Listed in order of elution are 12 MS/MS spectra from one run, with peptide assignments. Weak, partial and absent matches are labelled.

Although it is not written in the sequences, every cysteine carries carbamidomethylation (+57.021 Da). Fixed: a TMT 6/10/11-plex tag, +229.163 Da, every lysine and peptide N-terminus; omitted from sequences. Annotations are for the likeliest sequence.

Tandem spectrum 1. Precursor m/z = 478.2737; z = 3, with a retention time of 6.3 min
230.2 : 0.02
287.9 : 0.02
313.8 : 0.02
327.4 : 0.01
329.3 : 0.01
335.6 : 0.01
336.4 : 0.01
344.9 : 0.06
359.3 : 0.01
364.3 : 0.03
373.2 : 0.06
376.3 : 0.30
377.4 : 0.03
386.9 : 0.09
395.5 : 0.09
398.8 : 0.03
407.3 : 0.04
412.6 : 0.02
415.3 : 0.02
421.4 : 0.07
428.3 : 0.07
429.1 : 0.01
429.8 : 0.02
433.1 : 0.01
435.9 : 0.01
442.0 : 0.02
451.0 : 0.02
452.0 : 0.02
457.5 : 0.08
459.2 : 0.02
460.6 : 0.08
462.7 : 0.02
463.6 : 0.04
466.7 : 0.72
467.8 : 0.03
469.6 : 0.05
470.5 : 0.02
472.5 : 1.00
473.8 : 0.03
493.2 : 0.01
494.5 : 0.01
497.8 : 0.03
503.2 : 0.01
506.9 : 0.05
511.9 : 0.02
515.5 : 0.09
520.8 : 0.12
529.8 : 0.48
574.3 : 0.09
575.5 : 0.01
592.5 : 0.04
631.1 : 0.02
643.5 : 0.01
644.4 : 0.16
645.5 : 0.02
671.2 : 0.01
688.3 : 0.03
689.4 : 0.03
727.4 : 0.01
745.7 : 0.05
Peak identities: 344.9: y4++ | 376.3: y1+ | 377.4: y1+ isotope | 395.5: y5++ | 428.3: b2+ | 429.1: b2+ isotope | 459.2: y2+ | 472.5: precursor-H2O+++ | 515.5: b3+ | 529.8: b8++ | 574.3: y3+ | 575.5: y3+ isotope | 644.4: b4+ | 645.5: b4+ isotope | 688.3: y4+
Match: VVSETNDT(-18.01)K
Certainty: 65%
Close rivals: VVSETND(-18.01)TK - 10%; VVSET(-18.01)NDTK - 10%
The doubt is over which residue is modified.
Taxon: Homo sapiens

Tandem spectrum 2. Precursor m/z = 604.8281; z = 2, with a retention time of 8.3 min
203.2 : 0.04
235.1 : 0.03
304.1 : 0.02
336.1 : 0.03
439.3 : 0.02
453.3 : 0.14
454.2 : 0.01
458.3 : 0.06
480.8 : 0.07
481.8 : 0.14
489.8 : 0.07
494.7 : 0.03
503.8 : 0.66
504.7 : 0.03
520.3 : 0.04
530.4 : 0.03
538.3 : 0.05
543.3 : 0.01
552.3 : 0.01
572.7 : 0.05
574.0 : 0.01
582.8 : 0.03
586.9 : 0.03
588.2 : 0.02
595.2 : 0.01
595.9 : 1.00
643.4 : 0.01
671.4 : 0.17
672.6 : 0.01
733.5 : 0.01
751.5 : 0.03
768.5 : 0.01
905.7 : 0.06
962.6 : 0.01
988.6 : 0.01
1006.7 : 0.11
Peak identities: 203.2: y2+ | 304.1: y3+ | 453.3: b6++ | 458.3: b2+ | 503.8: b7++ | 520.3: y5-H2O+ | 538.3: y5+ | 595.9: precursor-H2O++ | 671.4: b4+ | 672.6: b4+ isotope | 768.5: b5+ | 905.7: b6+ | 1006.7: b7+
Match: LDNVPHTPS
Certainty: 99%
Mods: only the fixed ones
Bonds covered: 5 of 8
Taxon: Homo sapiens

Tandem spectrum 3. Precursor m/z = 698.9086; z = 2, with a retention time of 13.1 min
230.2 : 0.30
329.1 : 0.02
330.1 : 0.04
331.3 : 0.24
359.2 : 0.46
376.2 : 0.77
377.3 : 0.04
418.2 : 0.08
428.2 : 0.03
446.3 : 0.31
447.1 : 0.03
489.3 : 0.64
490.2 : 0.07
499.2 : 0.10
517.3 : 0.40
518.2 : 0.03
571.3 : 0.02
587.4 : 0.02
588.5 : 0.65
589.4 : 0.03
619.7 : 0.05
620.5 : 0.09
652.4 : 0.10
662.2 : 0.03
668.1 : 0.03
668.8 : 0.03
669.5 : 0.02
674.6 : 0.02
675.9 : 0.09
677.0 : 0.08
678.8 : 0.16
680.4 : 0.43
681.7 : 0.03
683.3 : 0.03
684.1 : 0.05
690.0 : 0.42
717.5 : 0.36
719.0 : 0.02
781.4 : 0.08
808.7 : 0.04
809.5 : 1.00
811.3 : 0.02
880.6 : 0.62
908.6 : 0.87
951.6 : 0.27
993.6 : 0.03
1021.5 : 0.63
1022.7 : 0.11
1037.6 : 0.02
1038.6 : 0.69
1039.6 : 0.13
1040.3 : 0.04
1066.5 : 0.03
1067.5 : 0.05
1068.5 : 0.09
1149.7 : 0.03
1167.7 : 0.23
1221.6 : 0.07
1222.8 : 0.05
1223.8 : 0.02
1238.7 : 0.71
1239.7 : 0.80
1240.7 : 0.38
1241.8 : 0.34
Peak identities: 331.3: a1+ | 359.2: b1+ | 376.2: y1+ | 377.3: y1+ isotope | 418.2: a2+ | 428.2: b2-H2O+ | 446.3: b2+ | 489.3: a3+ or y2+ | 499.2: b3-H2O+ | 517.3: b3+ | 518.2: b3+ isotope | 588.5: y3+ | 589.4: y3+ isotope | 652.4: a4+ | 680.4: b4+ | 690.0: precursor-H2O++ | 717.5: y4+ | 781.4: a5+ | 809.5: b5+ | 880.6: y5+ | 908.6: b6+ | 951.6: y6+ | 993.6: a7+ | 1021.5: b7+ | 1038.6: y7+ | 1039.6: y7+ isotope
Match: ESAYEVIK
Certainty: 99%
Mods: only the fixed ones
Bonds covered: 7 of 7

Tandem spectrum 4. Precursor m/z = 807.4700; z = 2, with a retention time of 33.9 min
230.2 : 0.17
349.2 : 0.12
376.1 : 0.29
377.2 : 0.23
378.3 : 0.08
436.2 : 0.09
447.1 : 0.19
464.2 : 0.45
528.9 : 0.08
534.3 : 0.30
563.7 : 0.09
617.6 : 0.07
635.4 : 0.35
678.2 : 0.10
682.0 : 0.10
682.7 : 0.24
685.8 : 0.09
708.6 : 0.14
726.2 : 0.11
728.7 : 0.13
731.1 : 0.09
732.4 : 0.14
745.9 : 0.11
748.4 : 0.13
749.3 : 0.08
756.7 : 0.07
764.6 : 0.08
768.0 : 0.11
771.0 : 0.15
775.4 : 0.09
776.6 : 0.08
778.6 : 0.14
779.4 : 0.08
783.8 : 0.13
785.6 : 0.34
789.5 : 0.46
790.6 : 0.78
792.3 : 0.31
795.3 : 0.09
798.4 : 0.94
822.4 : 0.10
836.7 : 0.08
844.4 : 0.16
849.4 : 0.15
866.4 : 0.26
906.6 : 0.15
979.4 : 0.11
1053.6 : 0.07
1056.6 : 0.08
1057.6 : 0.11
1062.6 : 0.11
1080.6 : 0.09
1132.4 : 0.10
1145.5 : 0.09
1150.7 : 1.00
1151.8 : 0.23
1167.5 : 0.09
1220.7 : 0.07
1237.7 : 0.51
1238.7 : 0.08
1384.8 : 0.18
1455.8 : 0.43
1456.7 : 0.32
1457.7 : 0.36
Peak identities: 349.2: a1+ | 376.1: y1+ | 377.2: b1+ | 378.3: b1+ isotope | 436.2: a2+ | 447.1: y2+ | 464.2: b2+ | 534.3: y3+ | 635.4: y4+ | 748.4: y5+ | 749.3: y5+ isotope | 798.4: precursor-H2O++ | 849.4: y6+ or b6-NH3+ | 866.4: b6+ | 906.6: y7+ | 979.4: b7+ | 1053.6: y8+ | 1062.6: b8-H2O+ | 1080.6: b8+ | 1150.7: y9+ | 1151.8: y9+ isotope | 1167.5: b9+ | 1237.7: y10+
Match: FSPFGTITSAK
Certainty: 99%
Mods: only the fixed ones
Bonds covered: 9 of 10

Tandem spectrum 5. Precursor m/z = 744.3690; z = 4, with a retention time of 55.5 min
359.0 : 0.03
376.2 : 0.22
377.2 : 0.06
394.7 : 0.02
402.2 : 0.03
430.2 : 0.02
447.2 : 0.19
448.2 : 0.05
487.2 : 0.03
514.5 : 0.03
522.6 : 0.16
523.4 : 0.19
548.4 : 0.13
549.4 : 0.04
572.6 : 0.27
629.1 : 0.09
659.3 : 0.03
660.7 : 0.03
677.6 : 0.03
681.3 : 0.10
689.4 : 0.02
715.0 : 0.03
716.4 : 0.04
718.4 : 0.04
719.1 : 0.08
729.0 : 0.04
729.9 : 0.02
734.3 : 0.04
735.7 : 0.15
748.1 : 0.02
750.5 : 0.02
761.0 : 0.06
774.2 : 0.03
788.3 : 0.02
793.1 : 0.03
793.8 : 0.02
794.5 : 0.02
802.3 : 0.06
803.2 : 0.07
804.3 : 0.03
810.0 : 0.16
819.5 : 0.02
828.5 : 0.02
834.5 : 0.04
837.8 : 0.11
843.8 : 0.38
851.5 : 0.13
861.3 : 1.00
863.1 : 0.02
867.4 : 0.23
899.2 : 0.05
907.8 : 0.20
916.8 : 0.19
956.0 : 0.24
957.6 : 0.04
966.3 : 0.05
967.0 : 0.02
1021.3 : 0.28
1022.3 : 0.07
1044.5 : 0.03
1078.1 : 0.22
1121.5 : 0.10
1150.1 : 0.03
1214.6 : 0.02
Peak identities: none
Match: no peptide assigned

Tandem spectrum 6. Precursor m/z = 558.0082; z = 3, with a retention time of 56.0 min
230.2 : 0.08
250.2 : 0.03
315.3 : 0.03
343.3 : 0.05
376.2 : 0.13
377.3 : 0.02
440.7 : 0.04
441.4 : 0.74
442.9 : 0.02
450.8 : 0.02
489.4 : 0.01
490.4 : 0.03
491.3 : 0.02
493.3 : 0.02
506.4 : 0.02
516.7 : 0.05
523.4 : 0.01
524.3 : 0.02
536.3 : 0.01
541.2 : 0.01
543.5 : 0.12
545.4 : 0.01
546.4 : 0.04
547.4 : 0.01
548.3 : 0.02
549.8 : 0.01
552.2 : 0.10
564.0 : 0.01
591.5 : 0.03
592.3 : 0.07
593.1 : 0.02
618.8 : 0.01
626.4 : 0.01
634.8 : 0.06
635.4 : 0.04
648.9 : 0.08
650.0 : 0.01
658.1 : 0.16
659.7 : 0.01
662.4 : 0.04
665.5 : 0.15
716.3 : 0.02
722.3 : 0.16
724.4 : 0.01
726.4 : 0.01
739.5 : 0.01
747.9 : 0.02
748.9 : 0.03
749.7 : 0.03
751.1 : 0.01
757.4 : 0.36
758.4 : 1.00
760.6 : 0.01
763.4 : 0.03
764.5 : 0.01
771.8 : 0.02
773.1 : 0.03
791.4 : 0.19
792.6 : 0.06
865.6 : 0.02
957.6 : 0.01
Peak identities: none
Match: no peptide assigned

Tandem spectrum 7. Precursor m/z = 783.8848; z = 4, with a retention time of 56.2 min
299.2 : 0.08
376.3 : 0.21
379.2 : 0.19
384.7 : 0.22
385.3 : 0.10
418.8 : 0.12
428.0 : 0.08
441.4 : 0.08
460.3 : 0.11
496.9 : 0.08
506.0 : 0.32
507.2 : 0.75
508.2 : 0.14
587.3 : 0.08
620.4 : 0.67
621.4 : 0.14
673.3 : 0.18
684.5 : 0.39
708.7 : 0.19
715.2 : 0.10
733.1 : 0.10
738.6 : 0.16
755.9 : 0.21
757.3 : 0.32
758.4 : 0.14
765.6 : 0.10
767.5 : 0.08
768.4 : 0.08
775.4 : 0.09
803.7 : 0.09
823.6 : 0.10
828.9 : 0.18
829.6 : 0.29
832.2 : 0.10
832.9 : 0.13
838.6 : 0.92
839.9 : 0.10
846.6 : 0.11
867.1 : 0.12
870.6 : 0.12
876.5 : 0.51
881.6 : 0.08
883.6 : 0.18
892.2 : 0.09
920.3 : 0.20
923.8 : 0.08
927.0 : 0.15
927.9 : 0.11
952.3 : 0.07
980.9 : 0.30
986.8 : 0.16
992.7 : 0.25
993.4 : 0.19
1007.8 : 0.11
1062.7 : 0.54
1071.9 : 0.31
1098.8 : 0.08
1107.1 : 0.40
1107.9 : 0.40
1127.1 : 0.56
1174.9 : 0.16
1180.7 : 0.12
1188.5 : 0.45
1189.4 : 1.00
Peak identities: none
Match: not identified

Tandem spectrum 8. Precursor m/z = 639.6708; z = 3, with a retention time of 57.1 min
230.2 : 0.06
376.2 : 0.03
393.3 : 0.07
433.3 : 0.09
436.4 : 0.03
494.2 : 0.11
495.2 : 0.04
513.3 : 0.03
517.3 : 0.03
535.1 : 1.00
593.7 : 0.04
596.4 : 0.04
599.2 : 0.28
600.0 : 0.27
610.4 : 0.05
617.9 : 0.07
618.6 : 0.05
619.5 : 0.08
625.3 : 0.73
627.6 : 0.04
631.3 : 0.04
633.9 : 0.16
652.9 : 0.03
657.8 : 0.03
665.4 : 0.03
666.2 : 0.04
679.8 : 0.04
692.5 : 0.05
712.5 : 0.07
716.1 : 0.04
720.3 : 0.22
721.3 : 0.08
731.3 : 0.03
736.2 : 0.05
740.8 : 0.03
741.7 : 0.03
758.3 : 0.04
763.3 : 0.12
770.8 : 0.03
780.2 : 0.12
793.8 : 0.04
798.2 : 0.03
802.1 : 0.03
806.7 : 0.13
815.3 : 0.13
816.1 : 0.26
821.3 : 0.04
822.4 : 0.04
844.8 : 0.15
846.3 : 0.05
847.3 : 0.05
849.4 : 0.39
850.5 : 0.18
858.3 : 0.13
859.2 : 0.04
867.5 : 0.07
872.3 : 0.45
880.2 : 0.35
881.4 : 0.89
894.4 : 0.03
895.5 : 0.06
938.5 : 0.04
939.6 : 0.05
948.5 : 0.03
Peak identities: none
Match: unassigned

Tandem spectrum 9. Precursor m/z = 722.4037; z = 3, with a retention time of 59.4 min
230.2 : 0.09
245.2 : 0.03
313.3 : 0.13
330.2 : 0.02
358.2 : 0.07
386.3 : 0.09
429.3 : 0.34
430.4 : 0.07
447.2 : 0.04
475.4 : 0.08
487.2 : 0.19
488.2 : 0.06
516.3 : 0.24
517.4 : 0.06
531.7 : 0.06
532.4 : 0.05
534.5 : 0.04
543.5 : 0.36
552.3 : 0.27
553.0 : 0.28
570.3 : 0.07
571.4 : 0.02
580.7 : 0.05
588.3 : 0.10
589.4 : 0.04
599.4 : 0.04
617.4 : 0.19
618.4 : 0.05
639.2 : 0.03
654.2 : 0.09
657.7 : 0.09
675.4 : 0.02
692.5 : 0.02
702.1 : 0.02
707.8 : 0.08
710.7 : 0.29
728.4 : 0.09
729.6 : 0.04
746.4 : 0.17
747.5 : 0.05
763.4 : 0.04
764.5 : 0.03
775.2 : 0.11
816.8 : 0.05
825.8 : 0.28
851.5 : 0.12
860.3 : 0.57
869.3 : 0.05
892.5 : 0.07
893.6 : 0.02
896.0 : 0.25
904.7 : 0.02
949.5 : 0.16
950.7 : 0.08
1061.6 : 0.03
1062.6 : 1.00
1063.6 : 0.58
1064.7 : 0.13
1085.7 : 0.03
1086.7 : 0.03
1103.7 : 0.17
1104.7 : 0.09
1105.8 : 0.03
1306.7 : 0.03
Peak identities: none
Match: no peptide assigned

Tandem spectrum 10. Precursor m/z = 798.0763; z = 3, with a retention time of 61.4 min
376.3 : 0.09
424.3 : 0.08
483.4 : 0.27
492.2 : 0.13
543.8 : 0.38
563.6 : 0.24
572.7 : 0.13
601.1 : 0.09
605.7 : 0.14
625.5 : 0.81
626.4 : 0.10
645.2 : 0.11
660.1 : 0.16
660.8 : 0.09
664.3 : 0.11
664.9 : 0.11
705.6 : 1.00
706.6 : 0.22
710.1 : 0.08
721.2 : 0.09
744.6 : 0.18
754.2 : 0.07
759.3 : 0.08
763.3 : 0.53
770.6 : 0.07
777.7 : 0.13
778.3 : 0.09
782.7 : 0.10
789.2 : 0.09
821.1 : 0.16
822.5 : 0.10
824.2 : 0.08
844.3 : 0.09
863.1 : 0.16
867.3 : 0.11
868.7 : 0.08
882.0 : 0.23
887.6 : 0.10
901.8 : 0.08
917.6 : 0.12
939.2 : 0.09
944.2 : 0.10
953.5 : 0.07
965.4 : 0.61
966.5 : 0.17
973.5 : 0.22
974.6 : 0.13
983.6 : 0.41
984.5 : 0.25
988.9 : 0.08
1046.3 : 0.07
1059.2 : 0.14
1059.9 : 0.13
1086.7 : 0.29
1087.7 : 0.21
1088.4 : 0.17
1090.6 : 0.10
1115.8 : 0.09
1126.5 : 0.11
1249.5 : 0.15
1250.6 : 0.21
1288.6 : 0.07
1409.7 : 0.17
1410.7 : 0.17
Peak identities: 543.8: b8++ | 625.5: b9++ | 705.6: b10++ | 754.2: b11++ | 789.2: y8+ | 844.3: b6+ | 867.3: b13++ | 868.7: y9-H2O+ | 917.6: b14++ | 944.2: b15-H2O++ | 973.5: b7+ | 974.6: b7+ isotope | 983.6: y10+ | 984.5: y10+ isotope | 1059.2: b17++ | 1086.7: b8+ | 1087.7: b8+ isotope | 1115.8: b18++ | 1249.5: b9+ | 1288.6: y12-H2O+ | 1409.7: b10+ | 1410.7: b10+ isotope
Match: EGILSDEIYCPPETAVLLGS
Certainty: 90%
Mods: only the fixed ones
Bonds covered: 11 of 19
Taxon: Homo sapiens

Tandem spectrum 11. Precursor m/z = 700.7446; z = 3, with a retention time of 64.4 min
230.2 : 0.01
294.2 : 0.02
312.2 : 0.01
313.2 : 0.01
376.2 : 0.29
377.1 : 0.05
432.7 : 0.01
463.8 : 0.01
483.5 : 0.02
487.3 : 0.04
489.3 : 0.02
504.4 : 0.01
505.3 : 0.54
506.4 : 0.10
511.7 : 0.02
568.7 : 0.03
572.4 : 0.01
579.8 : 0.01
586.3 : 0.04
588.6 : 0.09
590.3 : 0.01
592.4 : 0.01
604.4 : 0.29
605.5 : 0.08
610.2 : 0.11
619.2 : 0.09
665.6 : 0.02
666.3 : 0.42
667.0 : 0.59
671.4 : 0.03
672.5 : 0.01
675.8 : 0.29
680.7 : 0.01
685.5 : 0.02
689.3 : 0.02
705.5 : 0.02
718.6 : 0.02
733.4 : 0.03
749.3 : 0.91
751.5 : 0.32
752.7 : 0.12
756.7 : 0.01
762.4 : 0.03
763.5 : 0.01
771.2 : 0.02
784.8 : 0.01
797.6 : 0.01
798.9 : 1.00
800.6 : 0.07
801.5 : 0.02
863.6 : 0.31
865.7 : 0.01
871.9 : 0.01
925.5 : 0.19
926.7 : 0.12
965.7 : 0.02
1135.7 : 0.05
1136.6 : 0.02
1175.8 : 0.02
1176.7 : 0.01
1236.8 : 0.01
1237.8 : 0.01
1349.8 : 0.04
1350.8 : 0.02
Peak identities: 376.2: y1+ | 377.1: y1+ isotope | 483.5: y6++ | 487.3: y2-H2O+ | 505.3: y2+ | 506.4: y2+ isotope | 586.3: y3-H2O+ | 588.6: y8++ | 604.4: y3+ | 605.5: y3+ isotope | 610.2: b9-H2O++ | 619.2: b9++ | 666.3: b10-H2O++ | 675.8: b10++ | 733.4: y4-H2O+ | 749.3: b11++ | 751.5: y4+ | 762.4: b5+ | 763.5: b5+ isotope | 798.9: b12++ | 925.5: b6+ | 1135.7: b8+ | 1136.6: b8+ isotope | 1175.8: y8+ | 1176.7: y8+ isotope | 1349.8: b10+ | 1350.8: b10+ isotope
Match: SQFIGYPITLFVEK
Certainty: 99%
Mods: only the fixed ones
Bonds covered: 8 of 13

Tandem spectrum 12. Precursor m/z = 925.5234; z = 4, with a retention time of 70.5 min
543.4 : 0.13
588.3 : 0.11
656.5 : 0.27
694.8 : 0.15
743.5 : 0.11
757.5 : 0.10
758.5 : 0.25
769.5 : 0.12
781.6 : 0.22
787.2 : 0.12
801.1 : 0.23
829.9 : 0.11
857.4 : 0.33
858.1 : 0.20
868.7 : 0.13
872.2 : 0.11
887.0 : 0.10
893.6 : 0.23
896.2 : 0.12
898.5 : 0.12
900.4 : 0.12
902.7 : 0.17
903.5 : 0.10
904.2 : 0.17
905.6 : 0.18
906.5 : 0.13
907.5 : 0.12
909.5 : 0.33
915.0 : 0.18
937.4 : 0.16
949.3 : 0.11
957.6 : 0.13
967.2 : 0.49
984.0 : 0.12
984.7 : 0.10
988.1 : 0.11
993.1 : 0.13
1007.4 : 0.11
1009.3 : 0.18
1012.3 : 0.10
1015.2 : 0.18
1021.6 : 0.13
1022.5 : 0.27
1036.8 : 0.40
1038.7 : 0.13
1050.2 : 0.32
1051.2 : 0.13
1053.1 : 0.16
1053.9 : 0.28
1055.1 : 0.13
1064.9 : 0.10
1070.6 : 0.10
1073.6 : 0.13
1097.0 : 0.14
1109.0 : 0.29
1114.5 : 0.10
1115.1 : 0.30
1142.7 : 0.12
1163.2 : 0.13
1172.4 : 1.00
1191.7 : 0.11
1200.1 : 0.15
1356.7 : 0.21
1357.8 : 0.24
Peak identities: 543.4: b3+ or y3-H2O+ | 758.5: b5+ | 893.6: b16++ | 902.7: y6+ | 937.4: b17++ | 993.1: y14++ | 1021.6: y15++ | 1050.2: y16++ | 1172.4: b19++ | 1356.7: y10+
Match: ELASQPDVDGFLVGGASLKPE(-18.01)FVDIINAK
Certainty: 20%
Close rivals: ELASQPDVDGFLVGGASLKPEFVD(-18.01)IINAK - 5%
The doubt is over which residue is modified.

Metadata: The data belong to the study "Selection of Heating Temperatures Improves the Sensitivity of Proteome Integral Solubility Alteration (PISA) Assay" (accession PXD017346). Sample origin: Homo sapiens. The study evaluates how the choice of heating temperatures affects the sensitivity of the proteome integral solubility alteration (PISA) thermal shift assay. Human cell line lysate was treated with a ligand (here 10 mM NAD) or control, heated at selected temperatures (52 and 54 °C), and the soluble fractions were compared by TMT-based quantitative proteomics. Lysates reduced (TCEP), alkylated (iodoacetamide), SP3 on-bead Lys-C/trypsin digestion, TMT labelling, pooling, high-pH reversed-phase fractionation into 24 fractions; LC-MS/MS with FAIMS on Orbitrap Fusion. Conditions of this sample: material: cell line lysate. Digestion of the proteins employed trypsin. Acquisition details: instrument Orbitrap Fusion, fragmentation CID. The fragment scans are low resolution (about ±0.5 m/z).